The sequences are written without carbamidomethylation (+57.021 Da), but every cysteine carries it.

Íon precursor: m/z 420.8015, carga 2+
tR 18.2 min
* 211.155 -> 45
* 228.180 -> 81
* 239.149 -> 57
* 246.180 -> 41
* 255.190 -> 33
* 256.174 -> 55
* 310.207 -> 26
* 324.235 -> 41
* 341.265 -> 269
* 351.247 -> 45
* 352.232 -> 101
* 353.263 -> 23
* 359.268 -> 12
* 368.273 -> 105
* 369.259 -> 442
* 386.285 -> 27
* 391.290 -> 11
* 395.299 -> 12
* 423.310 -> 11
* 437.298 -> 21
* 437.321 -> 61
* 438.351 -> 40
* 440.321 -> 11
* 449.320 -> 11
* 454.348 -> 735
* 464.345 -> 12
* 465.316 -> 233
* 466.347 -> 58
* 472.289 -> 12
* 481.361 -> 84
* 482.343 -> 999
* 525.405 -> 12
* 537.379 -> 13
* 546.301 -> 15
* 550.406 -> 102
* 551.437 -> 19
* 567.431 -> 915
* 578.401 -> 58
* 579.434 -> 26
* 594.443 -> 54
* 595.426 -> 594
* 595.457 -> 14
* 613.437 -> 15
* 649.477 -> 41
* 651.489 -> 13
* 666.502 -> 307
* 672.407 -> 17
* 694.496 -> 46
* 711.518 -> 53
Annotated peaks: y2 246.180 | y3 359.268 | b2 256.174 | b3 369.259 | b4 482.343 | b5 595.426 | b6 694.496 | b2-NH3 239.149 | b3-H2O 351.247 | b3-NH3 352.232 | b4-NH3 465.316 | b5-NH3 578.401 | a2 228.180 | a3 341.265 | a4 454.348 | a5 567.431 | a6 666.502
Top hit: RVILLVK
Confidence in the match: 0.75

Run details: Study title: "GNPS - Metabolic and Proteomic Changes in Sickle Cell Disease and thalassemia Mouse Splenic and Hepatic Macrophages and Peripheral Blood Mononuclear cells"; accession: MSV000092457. The sample was taken from Mus musculus. The sample: material: spleen macrophages; health: beta-thalassemia; genotype: Hbbth3/+ (heterozygous beta1/beta2 globin deletion). The sample was digested using trypsin. The spectra were recorded on timsTOF Pro 2.